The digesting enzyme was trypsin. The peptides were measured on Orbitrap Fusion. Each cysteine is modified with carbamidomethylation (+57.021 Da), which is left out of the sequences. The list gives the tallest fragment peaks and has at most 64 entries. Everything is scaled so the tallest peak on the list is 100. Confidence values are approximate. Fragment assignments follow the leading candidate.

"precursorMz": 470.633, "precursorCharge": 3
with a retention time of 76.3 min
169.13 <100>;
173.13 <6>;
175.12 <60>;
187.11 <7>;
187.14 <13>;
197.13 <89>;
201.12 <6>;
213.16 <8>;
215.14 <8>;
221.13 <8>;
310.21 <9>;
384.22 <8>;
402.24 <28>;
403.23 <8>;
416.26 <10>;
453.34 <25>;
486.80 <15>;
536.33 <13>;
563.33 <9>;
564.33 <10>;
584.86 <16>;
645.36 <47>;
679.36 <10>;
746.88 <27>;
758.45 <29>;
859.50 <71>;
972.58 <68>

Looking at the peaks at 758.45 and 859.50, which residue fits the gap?
Observed difference: 101.05. Matching residue: threonine (T). Residue mass: 101.05.

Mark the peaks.
175.12: y1 +R; 403.23: y3 +LD; 645.36: y5 +NK; 758.45: y6 +I; 859.50: y7 +T; 972.58: y8 +I; 486.80: y8^2; 536.33: y9^2 +V; 584.86: y10^2 +P; 169.13: internal PV-CO; 187.14: internal IT-CO; 197.13: internal PV; 213.16: internal VI; 215.14: internal IT; 310.21: internal PVI

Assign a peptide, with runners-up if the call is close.
IKPVITINKLDR
P(correct): 99%
Competing matches: none close

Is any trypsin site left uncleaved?
Number missed: 1, directly after K9.